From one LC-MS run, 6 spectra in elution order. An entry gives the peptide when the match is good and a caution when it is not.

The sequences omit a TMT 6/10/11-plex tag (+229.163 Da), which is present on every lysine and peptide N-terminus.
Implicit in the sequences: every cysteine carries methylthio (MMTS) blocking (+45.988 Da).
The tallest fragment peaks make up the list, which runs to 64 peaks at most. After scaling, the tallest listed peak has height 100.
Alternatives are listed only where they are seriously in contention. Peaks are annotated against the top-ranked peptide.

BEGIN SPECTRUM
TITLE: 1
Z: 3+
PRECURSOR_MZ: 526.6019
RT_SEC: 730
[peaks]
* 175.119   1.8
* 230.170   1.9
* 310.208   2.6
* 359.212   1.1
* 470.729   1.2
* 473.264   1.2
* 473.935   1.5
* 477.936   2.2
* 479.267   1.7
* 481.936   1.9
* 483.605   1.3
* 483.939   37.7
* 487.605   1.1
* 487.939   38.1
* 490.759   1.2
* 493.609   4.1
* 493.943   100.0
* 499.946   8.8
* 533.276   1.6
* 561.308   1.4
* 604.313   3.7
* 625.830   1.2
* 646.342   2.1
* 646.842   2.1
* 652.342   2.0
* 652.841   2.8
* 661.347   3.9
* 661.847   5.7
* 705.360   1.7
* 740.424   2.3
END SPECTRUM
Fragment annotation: 175.12 (y1) | 310.21 (y3^2+) | 359.21 (b1) | 533.28 (b3) | 604.31 (b4) | 705.36 (b5) | 561.31 (y9-H3PO4^2+) | 493.94 (parent-H3PO4^3+) | 230.17 (cleaved tag)
Candidates, best first:
#1 ESSATSS(+79.97)SKR (0.55)
#2 ESSATS(+79.97)SSKR (0.35)
#3 ESSATSSS(+79.97)KR (0.05)

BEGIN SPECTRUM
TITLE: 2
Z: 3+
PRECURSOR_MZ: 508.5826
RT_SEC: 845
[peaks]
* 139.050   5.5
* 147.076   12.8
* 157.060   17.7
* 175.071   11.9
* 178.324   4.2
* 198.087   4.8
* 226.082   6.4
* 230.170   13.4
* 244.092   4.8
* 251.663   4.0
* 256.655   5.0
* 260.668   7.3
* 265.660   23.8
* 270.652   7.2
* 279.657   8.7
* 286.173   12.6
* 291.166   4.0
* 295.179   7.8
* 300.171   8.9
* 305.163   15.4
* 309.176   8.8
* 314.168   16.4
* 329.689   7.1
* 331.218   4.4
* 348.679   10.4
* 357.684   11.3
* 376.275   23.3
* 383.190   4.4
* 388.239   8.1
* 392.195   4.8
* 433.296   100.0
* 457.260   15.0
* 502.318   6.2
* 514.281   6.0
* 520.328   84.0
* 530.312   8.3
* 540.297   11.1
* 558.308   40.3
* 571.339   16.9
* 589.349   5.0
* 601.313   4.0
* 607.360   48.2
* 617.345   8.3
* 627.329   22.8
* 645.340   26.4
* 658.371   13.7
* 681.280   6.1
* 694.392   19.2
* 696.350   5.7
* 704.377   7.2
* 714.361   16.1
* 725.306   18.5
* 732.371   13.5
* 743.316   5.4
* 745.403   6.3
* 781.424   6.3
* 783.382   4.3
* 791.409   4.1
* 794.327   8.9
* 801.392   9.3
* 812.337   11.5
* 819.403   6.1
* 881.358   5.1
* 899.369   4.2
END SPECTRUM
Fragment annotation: 376.28 (y1) | 433.30 (y2) | 520.33 (y3) | 260.67 (y3^2+) | 607.36 (y4) | 694.39 (y5) | 781.42 (y6) | 331.22 (b1) | 388.24 (b2) | 743.32 (b5) | 502.32 (y3-H2O) | 251.66 (y3-H2O^2+) | 589.35 (y4-H2O) | 295.18 (y4-H2O^2+) | 457.26 (b3-H3PO4) | 558.31 (b4-H3PO4) | 645.34 (b5-H3PO4) | 725.31 (b5-H2O) | 732.37 (b6-H3PO4) | 812.34 (b6-H2O) | 819.40 (b7-H3PO4) | 899.37 (b7-H2O) | 147.08 (internal-SS-CO) | 157.06 (internal-SS-H2O) | 175.07 (internal-SS) | 230.17 (cleaved tag)
Candidates, best first:
#1 TGS(+79.97)TSSSSSGK (0.95)

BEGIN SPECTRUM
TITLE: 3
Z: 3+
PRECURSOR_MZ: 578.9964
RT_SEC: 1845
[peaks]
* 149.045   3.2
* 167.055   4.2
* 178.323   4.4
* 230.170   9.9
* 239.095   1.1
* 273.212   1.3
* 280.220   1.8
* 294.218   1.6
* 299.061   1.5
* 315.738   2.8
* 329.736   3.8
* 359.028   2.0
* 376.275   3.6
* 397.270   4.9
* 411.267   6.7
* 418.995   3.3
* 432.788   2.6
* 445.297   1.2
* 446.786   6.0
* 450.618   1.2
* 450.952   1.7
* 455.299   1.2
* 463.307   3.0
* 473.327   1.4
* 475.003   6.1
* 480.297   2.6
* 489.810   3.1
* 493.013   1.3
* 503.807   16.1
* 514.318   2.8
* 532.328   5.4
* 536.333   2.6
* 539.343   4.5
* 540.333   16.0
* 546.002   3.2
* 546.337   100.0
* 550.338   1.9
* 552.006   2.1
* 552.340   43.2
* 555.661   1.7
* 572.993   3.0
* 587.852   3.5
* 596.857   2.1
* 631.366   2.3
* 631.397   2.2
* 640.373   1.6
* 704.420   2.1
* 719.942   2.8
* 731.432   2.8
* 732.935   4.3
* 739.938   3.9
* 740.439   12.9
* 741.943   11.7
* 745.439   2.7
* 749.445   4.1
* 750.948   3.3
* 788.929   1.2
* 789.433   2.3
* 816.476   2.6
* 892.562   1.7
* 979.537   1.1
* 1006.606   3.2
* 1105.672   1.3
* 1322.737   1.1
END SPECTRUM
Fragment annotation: 376.28 (y1) | 463.31 (y2) | 294.22 (b1^2+) | 329.74 (b2^2+) | 411.27 (b3^2+) | 892.56 (b4) | 446.79 (b4^2+) | 1006.61 (b5) | 503.81 (b5^2+) | 1105.67 (b6) | 445.30 (y2-H2O) | 532.33 (y3-H3PO4) | 631.40 (y4-H3PO4) | 745.44 (y5-H3PO4) | 816.48 (y6-H3PO4) | 979.54 (y7-H3PO4) | 587.85 (b7-H3PO4^2+) | 631.37 (b8-H3PO4^2+) | 546.34 (parent-H3PO4^3+) | 572.99 (parent-H2O^3+) | 230.17 (cleaved tag)
Candidates, best first:
#1 KAYANVS(+79.97)SK (0.95)

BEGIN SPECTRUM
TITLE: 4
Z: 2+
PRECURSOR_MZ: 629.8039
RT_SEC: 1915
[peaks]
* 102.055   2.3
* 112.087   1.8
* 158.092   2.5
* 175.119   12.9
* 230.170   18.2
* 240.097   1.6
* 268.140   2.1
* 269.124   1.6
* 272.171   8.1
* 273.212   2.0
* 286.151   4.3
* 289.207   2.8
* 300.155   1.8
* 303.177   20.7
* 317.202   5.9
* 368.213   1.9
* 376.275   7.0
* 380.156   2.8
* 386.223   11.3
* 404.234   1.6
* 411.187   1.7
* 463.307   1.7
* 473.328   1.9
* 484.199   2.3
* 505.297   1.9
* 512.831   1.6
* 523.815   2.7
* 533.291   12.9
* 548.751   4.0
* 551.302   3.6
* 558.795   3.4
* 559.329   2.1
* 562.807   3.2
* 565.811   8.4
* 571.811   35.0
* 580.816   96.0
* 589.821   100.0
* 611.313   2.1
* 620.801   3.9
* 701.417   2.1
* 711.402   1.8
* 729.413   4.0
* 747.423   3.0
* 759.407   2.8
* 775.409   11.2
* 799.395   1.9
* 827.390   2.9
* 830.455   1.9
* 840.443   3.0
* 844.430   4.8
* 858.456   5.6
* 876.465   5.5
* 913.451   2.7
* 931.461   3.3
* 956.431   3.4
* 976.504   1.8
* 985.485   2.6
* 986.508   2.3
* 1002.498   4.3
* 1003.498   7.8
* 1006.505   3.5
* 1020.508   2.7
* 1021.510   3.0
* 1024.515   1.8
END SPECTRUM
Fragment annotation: 175.12 (y1) | 303.18 (y2) | 775.41 (y6) | 317.20 (b1) | 484.20 (b2) | 827.39 (b5) | 956.43 (b6) | 158.09 (y1-NH3) | 286.15 (y2-NH3) | 611.31 (y5-NH3) | 844.43 (y7-H3PO4) | 386.22 (b2-H3PO4) | 533.29 (b3-H3PO4) | 729.41 (b5-H3PO4) | 858.46 (b6-H3PO4) | 986.51 (b7-H3PO4) | 289.21 (a1) | 799.40 (a5) | 580.82 (parent-H3PO4^2+) | 620.80 (parent-H2O^2+) | 102.06 (E immonium) | 112.09 (R-NH3 immonium) | 230.17 (cleaved tag)
Candidates, best first:
#1 SS(+79.97)FPVEQR (0.99)

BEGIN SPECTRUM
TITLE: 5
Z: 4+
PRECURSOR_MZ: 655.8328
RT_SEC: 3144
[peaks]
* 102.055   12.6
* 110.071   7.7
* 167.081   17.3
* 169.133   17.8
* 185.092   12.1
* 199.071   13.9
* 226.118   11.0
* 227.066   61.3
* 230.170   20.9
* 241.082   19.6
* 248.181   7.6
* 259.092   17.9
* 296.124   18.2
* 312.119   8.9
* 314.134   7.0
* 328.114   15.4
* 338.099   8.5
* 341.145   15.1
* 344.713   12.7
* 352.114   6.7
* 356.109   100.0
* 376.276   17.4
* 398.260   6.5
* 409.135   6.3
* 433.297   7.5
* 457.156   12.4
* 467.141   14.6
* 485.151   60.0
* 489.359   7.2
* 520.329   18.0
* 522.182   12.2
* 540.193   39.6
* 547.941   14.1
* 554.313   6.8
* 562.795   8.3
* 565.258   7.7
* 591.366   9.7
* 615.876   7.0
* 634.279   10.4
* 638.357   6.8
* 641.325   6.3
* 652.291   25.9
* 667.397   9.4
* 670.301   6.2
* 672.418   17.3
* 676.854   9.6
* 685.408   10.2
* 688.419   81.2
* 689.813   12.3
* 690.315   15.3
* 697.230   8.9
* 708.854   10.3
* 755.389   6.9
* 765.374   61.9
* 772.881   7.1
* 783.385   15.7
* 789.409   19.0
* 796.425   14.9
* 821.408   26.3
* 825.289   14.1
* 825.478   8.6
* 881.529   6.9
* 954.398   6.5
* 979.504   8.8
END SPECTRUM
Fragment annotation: 376.28 (y1) | 433.30 (y2) | 520.33 (y3) | 591.37 (y4) | 688.42 (y5) | 344.71 (y5^2+) | 825.48 (y6) | 708.85 (y11^2+) | 772.88 (y12^2+) | 821.41 (y13^2+) | 547.94 (y13^3+) | 670.30 (b4) | 783.39 (b5) | 979.50 (b7) | 676.85 (y11-CH4SO^2+) | 789.41 (y13-CH4SO^2+) | 398.26 (b2-H3PO4) | 565.26 (b3-H2O) | 652.29 (b4-H2O) | 685.41 (b5-H3PO4) | 765.37 (b5-H2O) | 881.53 (b7-H3PO4) | 755.39 (a5) | 341.15 (internal-PQD) | 110.07 (H immonium) | 230.17 (cleaved tag)
Candidates, best first:
#1 S(+79.97)VSSIPVPQDIM(+15.99)DTHPASGK (0.85)
#2 SVS(+79.97)SIPVPQDIM(+15.99)DTHPASGK (0.15)

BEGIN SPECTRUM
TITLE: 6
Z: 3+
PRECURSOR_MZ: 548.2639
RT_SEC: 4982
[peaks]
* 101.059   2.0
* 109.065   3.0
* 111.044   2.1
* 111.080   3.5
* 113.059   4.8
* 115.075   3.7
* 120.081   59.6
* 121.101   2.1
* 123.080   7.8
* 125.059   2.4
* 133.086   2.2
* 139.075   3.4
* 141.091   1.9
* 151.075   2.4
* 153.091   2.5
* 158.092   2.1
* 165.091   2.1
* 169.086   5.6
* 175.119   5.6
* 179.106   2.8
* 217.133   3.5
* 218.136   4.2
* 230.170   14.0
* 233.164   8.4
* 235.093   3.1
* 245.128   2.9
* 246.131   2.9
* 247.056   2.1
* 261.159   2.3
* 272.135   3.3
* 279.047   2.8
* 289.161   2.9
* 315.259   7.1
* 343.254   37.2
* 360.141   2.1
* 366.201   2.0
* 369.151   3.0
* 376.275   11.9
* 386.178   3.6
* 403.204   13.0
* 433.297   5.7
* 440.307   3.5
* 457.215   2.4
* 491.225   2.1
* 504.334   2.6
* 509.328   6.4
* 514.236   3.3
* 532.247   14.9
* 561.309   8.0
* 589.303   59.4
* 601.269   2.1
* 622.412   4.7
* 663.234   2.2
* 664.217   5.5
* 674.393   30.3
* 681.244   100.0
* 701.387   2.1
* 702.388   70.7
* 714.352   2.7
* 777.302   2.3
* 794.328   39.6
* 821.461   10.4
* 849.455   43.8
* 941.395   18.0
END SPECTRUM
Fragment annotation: 175.12 (y1) | 289.16 (y2) | 403.20 (y3) | 532.25 (y4) | 681.24 (y5) | 794.33 (y6) | 941.40 (y7) | 343.25 (b1) | 440.31 (b2) | 589.30 (b3) | 702.39 (b4) | 849.46 (b5) | 158.09 (y1-NH3) | 272.14 (y2-NH3) | 386.18 (y3-NH3) | 514.24 (y4-H2O) | 663.23 (y5-H2O) | 664.22 (y5-NH3) | 777.30 (y6-NH3) | 315.26 (a1) | 561.31 (a3) | 674.39 (a4) | 821.46 (a5) | 233.16 (internal-IF-CO) | 247.06 (internal-PC) | 261.16 (internal-IF) | 279.05 (internal-CE) | 360.14 (internal-PCI) | 120.08 (F immonium) | 230.17 (cleaved tag)
Candidates, best first:
#1 LPCIFICENNR (0.99)

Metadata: Source species: Mus musculus. Conditions of this sample: strain: C57BL/6J; material: quadriceps muscle; extract: TiO2 phosphopeptide enrichment (acetyl-lysine flow-through); sex: female; mixed groups: young, aged, aged + Corylin, pooled reference. Digestion of the proteins employed trypsin. The mass spectrometer used for acquisition was Orbitrap Fusion Lumos.